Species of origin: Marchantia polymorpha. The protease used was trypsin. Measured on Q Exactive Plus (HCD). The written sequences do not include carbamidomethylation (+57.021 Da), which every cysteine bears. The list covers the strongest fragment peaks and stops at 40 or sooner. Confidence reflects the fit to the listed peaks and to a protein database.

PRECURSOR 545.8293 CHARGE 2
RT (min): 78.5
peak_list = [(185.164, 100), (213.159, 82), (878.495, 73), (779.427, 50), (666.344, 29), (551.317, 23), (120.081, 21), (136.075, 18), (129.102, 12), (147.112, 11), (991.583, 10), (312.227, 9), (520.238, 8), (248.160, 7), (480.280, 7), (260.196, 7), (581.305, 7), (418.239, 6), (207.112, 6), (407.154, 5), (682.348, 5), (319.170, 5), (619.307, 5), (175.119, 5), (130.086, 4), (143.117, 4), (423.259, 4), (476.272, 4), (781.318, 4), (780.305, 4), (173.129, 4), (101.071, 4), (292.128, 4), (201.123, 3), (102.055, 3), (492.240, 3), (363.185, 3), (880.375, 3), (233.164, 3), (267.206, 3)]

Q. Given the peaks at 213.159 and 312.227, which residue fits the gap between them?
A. Observed difference: 99.068. Matching residue: valine (V). Residue mass: 99.068.

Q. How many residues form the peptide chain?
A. It contains 10 residues.

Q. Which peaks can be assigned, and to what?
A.
m/z 129.102: y1-H2O+
m/z 130.086: y1-NH3+
m/z 136.075: immonium Y
m/z 147.112: y1+
m/z 185.164: a2+
m/z 213.159: b2+
m/z 260.196: y2+
m/z 292.128: internal AGY
m/z 312.227: b3+
m/z 407.154: internal DAGY
m/z 423.259: y3+
m/z 480.280: y4+
m/z 551.317: y5+
m/z 666.344: y6+
m/z 779.427: y7+
m/z 878.495: y8+
m/z 991.583: y9+

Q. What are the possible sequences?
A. VLVLDAGYLK
P(correct): 99%

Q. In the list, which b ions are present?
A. b2 and b3.